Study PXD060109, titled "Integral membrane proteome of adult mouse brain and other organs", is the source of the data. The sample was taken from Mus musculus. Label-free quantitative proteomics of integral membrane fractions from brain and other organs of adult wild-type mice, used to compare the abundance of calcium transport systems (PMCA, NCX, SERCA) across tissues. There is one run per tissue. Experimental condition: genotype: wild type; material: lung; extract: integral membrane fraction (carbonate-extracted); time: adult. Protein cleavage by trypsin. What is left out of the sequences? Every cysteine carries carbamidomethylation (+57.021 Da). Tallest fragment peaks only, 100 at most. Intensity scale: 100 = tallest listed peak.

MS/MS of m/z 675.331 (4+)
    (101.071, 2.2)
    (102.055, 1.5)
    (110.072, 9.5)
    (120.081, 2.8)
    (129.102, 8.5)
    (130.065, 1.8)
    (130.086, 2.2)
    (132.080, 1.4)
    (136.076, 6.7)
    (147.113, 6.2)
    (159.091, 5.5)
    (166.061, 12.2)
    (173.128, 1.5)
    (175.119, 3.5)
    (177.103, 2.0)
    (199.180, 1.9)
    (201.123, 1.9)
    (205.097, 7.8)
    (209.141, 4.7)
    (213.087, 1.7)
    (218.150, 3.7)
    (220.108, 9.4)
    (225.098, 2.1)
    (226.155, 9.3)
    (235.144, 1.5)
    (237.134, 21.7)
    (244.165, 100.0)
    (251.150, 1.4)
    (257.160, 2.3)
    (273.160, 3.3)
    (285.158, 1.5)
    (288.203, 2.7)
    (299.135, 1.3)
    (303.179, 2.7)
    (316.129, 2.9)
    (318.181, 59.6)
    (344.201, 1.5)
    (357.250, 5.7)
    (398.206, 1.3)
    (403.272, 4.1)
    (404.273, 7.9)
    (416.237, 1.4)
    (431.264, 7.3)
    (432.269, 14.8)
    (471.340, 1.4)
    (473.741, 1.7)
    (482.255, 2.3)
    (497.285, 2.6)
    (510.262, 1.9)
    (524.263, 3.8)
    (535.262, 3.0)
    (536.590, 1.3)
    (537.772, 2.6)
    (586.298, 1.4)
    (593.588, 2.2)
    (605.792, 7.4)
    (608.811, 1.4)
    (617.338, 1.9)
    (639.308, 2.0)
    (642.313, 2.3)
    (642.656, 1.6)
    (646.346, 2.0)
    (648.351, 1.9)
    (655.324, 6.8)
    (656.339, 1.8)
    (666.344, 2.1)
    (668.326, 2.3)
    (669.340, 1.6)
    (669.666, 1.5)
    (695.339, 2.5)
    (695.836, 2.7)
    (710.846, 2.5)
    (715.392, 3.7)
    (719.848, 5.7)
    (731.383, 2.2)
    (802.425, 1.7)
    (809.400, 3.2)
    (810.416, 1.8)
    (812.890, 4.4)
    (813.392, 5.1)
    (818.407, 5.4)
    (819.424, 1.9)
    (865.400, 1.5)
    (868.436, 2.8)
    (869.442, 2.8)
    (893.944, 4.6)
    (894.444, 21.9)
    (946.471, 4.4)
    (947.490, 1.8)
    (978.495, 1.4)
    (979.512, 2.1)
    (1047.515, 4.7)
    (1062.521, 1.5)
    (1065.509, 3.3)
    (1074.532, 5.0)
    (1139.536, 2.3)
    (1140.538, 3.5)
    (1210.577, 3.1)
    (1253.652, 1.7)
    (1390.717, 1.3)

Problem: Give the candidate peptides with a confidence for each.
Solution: KRPDFASSGQWEVYTQSNGKEQR
Est. probability: 99%

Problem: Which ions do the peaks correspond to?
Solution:
175.119  y1
303.179  y2
617.338  y5
731.383  y6
818.407  y7
1047.515  y9
524.263  y9^2
1210.577  y10
605.792  y10^2
655.324  y11^2
719.848  y12^2
812.890  y13^2
497.285  b4
715.392  b6
802.425  b7
946.471  b9
473.741  b9^2
1074.532  b10
537.772  b10^2
695.339  b12^2
710.846  y12-H2O^2
101.071  imm. Q
102.055  imm. E
120.081  imm. F
136.076  imm. Y
159.091  imm. W
695.836  b12^2 13C
813.392  y13^2 13C
Further peaks fit a co-eluting peptide: VHPNSVHICAVAVEYEAK, 3+, precursor 675.01. Ions: y1 147.113, y2 218.150, b2 237.134, b5 535.262, y7 809.400, y9 979.512, y10 1139.536